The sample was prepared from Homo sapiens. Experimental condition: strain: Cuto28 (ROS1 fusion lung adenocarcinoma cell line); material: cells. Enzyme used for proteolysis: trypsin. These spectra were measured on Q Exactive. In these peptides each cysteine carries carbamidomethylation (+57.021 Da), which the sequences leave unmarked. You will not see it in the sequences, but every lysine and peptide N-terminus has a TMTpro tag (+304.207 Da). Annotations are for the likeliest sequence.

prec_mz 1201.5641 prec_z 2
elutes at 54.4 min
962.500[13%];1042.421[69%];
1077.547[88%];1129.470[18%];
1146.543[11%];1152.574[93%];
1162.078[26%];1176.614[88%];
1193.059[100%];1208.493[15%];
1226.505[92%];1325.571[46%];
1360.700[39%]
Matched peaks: {"1152.574": "p-H3PO4 2+", "1226.505": "y10", "1176.614": "b9", "1077.547": "b8", "1042.421": "y8", "1325.571": "y11", "1360.700": "b11", "1208.493": "y10-H2O"}
Candidate peptides:
#1 NVSAGTQDVPSPPSDY(+79.97)VER (uncertain)
Precursor neutral mass: 2401.114 Da